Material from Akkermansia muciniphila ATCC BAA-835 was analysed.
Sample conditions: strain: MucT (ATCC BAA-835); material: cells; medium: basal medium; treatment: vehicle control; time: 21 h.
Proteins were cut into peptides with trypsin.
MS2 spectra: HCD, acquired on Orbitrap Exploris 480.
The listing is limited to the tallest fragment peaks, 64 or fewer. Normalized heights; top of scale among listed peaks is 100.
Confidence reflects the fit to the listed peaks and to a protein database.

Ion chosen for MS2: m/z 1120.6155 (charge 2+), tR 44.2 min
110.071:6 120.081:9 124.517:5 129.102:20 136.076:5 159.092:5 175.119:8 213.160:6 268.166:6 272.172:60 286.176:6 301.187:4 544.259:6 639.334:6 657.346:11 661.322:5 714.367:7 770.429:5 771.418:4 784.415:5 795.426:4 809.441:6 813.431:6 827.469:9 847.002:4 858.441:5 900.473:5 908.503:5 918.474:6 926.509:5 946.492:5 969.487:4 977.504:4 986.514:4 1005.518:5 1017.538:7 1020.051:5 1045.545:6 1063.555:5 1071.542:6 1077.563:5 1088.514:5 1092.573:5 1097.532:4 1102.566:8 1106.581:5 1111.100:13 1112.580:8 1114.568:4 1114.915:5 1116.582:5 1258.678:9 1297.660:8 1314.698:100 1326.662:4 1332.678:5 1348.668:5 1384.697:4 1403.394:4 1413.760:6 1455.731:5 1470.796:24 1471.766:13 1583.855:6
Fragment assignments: {"175.119": "y1 +R", "661.322": "y5", "918.474": "y7 +KE", "1017.538": "y8 +V", "1116.582": "y9 +V", "1314.698": "y11 +PT", "1413.760": "y12 +V", "1470.796": "y13 +G", "1583.855": "y14 +L", "286.176": "b3 +IAT", "657.346": "b6 +LEE", "770.429": "b7 +L", "926.509": "b9 +GV", "1297.660": "y11-NH3", "1020.051": "y18-NH3^2", "268.166": "b3-H2O", "639.334": "b6-H2O", "809.441": "b8-H2O", "908.503": "b9-H2O", "110.071": "immonium H", "120.081": "immonium F"}
Call: IATLEELGVPTVVKEFAHMR
Conf.: high, 99%
Molecular formula: C101H166N26O29S
Theoretical neutral mass: 2239.2035 Da
Cleavages seen: 10 of 19
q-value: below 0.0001
Protein's organism: Akkermansia muciniphila
Residues whose order the peaks leave open: I1-T3, L4-E6, P10-T11, K14-E15, F16-M19